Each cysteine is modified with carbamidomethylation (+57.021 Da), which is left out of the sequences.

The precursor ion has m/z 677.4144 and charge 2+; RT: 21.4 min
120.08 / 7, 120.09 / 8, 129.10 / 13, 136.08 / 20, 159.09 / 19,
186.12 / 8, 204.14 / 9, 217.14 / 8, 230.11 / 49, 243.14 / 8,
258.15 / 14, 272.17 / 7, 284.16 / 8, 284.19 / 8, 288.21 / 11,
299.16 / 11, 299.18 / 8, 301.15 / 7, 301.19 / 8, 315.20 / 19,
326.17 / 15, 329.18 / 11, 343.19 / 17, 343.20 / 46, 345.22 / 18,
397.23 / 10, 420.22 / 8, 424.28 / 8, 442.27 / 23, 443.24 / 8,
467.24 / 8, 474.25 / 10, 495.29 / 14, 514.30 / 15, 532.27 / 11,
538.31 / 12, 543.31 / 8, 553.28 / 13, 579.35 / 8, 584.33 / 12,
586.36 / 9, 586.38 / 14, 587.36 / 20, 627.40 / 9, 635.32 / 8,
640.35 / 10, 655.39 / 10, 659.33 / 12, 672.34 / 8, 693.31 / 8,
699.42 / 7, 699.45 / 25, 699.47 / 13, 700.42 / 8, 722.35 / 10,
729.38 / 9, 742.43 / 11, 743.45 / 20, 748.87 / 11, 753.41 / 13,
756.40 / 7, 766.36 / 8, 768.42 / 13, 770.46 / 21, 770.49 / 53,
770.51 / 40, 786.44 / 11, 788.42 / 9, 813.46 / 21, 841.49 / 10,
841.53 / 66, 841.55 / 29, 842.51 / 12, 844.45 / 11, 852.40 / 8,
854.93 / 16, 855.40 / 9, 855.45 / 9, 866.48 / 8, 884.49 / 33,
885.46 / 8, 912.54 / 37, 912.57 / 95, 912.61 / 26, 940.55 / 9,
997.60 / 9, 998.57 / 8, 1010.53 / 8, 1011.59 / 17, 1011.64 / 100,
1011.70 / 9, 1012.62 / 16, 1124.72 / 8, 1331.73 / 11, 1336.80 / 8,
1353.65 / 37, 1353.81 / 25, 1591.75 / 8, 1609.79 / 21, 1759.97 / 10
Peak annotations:
y_2	288.21
y_5	586.36
y_6	699.45
y_7	770.49
y_8	841.53
y_9	912.57
y_10	1011.64
y_11	1124.72
b_3	230.11
b_4	343.20
b_5	442.27
b_7	584.33
b_8	655.39
b_6-H2O	495.29
Best candidate: SAAIVAAAINALLR (confident)
Mods: none | Formula: C60H108N18O17 | Theoretical neutral mass: 1352.8140 Da | Mass error: +0.2 ppm | Explained intensity: 32% | Bond coverage: 8 of 13 | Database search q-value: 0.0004 | Protein match: Phosphotransferase (A0A0K0EFR5)

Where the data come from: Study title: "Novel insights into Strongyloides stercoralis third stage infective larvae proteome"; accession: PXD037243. Taxonomy: Strongyloides stercoralis. Conditions of this sample: material: infective third-stage larvae (iL3); time: 3 days agar plate culture; extract: RapiGest SF in TEAB lysate, tryptic digest. Digested with trypsin. Which instrument? TripleTOF 5600.